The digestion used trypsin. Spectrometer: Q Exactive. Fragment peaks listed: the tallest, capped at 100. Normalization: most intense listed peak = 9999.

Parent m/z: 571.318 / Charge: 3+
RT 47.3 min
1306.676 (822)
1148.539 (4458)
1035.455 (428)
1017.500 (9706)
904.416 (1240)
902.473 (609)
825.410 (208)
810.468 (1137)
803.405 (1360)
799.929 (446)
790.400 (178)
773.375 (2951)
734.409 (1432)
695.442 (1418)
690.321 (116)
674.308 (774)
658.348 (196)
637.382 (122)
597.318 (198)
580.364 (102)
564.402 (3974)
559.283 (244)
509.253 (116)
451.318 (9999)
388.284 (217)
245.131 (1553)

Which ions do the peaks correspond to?
y1 (451.32); y2 (564.40); y3 (695.44); y4 (810.47); y10++ (734.41); y11++ (799.93); b2 (245.13); b7 (803.41); b8 (902.47); b9 (1017.50); b9++ (509.25); b10 (1148.54)

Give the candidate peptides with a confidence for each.
  IMVSRSEVDMLK[TMTpro] | secure, 99%

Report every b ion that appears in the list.
b2, b7, b8, b9 and b10.